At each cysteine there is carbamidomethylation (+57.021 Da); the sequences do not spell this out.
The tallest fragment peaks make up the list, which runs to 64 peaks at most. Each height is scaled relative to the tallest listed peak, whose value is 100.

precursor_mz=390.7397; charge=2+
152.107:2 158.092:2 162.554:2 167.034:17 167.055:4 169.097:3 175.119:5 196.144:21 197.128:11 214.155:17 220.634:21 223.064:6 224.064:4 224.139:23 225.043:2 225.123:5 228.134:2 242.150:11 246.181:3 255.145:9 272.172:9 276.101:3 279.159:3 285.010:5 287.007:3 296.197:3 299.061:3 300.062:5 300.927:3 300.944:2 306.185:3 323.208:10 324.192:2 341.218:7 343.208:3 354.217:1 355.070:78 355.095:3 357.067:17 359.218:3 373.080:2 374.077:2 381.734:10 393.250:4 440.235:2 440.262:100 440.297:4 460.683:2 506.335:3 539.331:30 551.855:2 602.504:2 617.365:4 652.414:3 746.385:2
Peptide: QLVPAPR (99%)
Modifications: none
Formula: C35H61N11O9
Share of listed intensity explained: 56%
Bond coverage: 6 of 6
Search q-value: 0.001
Precursor neutral mass: 779.465 Da
Order taken from the database: none
Assigned peaks: 158.09 -> y1-NH3, 169.10 -> int. PA, 175.12 -> y1, 197.13 -> int. VP, 214.16 -> a2, 220.63 -> y4 2+, 224.14 -> b2-H2O, 225.12 -> b2-NH3, 242.15 -> b2, 255.15 -> y2-NH3, 272.17 -> y2, 323.21 -> b3-H2O, 324.19 -> b3-NH3, 341.22 -> b3, 343.21 -> y3, 381.73 -> parent-H2O 2+, 440.26 -> y4, 539.33 -> y5, 652.41 -> y6

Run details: The sample: organism: Botrytis cinerea; strain: B05.10; material: mycelium; genotype: wild type; medium: YEPD; extract: anti-lactyllysine enriched tryptic peptides. The peptides come from proteins digested with trypsin. Instrument: Q Exactive HF; fragmentation: HCD.